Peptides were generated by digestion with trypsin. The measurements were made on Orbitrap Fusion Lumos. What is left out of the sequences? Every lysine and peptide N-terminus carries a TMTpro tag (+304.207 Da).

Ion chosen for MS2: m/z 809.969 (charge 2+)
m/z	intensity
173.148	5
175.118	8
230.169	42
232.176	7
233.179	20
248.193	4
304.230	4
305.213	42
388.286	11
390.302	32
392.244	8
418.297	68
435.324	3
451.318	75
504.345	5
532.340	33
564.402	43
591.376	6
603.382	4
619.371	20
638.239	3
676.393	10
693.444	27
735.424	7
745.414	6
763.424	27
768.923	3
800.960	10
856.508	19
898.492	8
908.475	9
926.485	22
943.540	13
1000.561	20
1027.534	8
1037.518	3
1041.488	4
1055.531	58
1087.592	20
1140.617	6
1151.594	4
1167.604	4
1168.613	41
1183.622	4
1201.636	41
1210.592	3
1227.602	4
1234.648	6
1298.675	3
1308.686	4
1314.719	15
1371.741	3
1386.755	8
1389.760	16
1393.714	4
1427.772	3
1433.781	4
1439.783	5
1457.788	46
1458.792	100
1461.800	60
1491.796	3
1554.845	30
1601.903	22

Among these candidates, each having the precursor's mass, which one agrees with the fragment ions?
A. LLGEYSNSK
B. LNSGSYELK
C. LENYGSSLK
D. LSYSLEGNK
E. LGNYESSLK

B
In terms of matched b and y ions, the counts are 4 for A, 16 for B, 6 for C, 4 for D and 6 for E.

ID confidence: 99%
Annotated peaks:
y(1)	451.318
b(1)	418.297
b(7)	1055.531
y(2)	564.402
cleaved tag	305.213
y(8)	1201.636
b(8)	1168.613
b(2)	532.340
a(1)	390.302
y(3)	693.444
b(5)	763.424
b(6)	926.485
y(6)	1000.561
y(7)	1087.592
b(3)	619.371
y(4)	856.508
y(5)	943.540
b(4)	676.393
precursor-H2O^2+	800.960
b(6)-H2O	908.475
a(7)	1027.534
a(6)	898.492
a(8)	1140.617
a(3)	591.376
b(5)-H2O	745.414
a(2)	504.345
y(8)-H2O	1183.622
b(8)-NH3	1151.594
b(7)-H2O	1037.518